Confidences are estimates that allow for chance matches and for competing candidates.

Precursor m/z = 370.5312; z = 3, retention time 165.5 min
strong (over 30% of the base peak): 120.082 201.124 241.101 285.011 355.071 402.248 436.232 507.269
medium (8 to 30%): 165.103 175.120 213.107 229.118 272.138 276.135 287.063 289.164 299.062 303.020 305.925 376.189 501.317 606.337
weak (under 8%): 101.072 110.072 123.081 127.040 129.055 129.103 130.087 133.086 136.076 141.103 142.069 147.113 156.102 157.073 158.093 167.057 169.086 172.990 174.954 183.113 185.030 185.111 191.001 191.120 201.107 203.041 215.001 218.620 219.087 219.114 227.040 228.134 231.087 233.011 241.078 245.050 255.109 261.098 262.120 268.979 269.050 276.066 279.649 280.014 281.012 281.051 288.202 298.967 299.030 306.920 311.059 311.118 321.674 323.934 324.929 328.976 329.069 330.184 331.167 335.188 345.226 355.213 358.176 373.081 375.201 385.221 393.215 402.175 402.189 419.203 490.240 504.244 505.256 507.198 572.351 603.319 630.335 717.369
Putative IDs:
#1 DLFQVAFNR (prob. 0.99)
Mods: none
Explained intensity: 35%
Source protein: Cytoplasmic dynein 1 heavy chain 1 (DYNC1H1, Q14204)
Protein positions: 3862-3870
Measured neutral mass: 1108.572 Da
Residues the ladder does not order: D1-L2
Marked peaks: 175.120 = y(1), 289.164 = y(2), 436.232 = y(3), 218.620 = y(3)(2+), 507.269 = y(4), 606.337 = y(5), 229.118 = b(2), 376.189 = b(3), 504.244 = b(4), 603.319 = b(5), 158.093 = y(1)-NH3, 272.138 = y(2)-NH3, 419.203 = y(3)-NH3, 490.240 = y(4)-NH3, 717.369 = y(6)-NH3, 358.176 = b(3)-H2O, 201.124 = a(2), 101.072 = imm Q, 120.082 = imm F

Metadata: The sample comes from Homo sapiens. Conditions of this sample: material: colorectal tissue, microdissected cells (FFPE); clinical group: cancer. Proteolysis: trypsin. Fragmentation method: HCD.